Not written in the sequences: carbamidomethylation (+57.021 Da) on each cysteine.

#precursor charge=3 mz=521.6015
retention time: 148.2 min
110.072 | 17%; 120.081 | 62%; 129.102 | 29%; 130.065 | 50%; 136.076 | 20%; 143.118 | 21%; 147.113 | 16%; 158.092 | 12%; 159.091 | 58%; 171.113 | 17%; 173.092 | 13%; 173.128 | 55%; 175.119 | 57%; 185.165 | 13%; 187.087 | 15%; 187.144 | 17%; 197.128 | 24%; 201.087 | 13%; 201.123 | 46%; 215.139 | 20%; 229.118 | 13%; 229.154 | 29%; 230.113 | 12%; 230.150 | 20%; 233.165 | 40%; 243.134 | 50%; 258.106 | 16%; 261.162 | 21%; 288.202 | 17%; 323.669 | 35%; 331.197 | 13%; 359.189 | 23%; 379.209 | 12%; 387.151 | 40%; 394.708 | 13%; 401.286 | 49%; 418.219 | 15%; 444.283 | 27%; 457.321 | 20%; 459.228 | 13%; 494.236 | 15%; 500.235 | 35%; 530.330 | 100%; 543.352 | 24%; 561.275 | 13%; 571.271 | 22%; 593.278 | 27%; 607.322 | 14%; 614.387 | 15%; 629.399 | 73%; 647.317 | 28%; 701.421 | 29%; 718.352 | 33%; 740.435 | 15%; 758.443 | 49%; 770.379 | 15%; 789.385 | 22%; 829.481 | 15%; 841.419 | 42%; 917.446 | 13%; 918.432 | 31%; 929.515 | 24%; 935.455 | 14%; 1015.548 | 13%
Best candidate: none found

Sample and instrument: Digestion was done with trypsin. Fragmentation by HCD; spectra measured on Q Exactive.